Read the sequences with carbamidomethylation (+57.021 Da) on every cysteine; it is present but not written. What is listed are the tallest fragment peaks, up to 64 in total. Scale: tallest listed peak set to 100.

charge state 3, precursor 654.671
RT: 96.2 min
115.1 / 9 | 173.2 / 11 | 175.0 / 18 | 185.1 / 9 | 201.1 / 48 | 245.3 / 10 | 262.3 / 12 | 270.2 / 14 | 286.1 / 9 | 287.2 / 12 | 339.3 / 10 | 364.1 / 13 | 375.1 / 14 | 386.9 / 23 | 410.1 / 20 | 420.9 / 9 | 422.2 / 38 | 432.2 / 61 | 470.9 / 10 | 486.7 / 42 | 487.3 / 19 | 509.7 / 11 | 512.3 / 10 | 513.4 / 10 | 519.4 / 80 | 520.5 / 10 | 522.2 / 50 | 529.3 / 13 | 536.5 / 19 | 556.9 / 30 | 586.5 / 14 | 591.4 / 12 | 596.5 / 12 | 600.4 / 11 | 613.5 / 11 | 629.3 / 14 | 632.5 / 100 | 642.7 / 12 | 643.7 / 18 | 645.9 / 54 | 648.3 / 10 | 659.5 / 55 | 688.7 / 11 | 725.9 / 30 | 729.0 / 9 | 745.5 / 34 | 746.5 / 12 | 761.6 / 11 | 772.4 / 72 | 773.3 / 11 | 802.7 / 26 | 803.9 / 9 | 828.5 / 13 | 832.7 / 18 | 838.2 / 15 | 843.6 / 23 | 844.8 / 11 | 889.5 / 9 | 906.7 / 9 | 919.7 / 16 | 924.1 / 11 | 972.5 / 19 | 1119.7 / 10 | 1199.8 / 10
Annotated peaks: 245.3 is y2-NH3; 262.3 is y2; 386.9 is b7++; 422.2 is b8++; 432.2 is y4; 486.7 is b9++; 513.4 is b10-H2O++; 519.4 is y5; 520.5 is y5 13C; 522.2 is b10++; 556.9 is b11-H2O++; 600.4 is b12-H2O++; 632.5 is y6; 659.5 is b6; 745.5 is y7; 746.5 is y7 13C; 772.4 is b7; 773.3 is b7 13C; 832.7 is y8; 843.6 is b8; 844.8 is b8 13C; 919.7 is y9; 972.5 is b9; 1119.7 is y11
Candidate peptides:
#1 HTFDSALAEASSLLSGISR, near certain
Elemental formula: C84H136N24O30
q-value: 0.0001
Protein match: Heat-inducible transcription repressor HrcA (hrcA, A0A2N9AZ79)
Protein positions: 124-142
Taxon: Methylorubrum extorquens
Stretches of unproven order: H1-A6, G16-I17, S18-R19

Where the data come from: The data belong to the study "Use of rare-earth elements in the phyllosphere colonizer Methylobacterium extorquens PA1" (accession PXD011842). The sample comes from Methylorubrum extorquens PA1. Conditions of this sample: strain: PA1; material: bacterial cells. Digested with trypsin. Data were collected with HCD fragmentation on Orbitrap Fusion. Fragment m/z values are accurate only to about 0.5.